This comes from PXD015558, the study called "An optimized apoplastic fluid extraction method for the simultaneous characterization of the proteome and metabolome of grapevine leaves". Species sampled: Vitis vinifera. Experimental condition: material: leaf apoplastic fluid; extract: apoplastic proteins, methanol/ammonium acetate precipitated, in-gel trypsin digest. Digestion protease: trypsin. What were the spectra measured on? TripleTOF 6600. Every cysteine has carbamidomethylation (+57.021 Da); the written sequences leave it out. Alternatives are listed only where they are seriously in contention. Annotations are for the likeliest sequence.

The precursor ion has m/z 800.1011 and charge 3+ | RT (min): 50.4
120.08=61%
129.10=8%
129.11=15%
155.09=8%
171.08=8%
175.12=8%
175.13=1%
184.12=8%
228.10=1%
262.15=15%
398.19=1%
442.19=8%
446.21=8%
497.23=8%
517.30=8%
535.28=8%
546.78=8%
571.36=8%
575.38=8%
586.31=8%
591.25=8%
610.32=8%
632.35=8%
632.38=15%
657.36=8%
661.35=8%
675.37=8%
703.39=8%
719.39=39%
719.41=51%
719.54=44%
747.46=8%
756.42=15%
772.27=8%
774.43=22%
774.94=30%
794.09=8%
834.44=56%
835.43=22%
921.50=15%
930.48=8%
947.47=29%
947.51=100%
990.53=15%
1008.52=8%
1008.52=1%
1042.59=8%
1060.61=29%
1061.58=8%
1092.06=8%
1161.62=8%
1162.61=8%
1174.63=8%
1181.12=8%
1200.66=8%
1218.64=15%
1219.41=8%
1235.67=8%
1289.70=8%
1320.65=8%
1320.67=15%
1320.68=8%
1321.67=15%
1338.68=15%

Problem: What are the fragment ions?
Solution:
120.08  imm(F)
175.12  y1+
262.15  y2+
517.30  b5+
546.78  b11-NH3++
610.32  b13-H2O++
632.38  y6+
657.36  b7-H2O+
661.35  b14-NH3++
675.37  b7+
719.41  y7+
756.42  b8-H2O+
774.43  b8+
794.09  parent-H2O+++
834.44  y8+
921.50  b9+
930.48  y9-NH3+
947.51  y9+
990.53  b10-H2O+
1008.52  b10+
1042.59  y10-H2O+
1060.61  y10+
1161.62  y11+
1162.61  b12-H2O+
1200.66  y12-H2O+
1218.64  y12+
1289.70  y13+
1320.68  b14-H2O+
1321.67  b14-NH3+
1338.68  b14+

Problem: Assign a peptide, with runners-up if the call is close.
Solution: KLSTSASVFSTAGTIIDSGTVISR
Confidence: 0.99

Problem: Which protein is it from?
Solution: Peptidase A1 domain-containing protein (VitviT2T_004945, A0ABY9BSL6), residues 343 to 366; the same sequence is also encoded elsewhere (other genes: 2).

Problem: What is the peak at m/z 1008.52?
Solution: m/z 1008.52 is due to b10+, that is, the first 10 residues (KLSTSASVFS), charge 1+.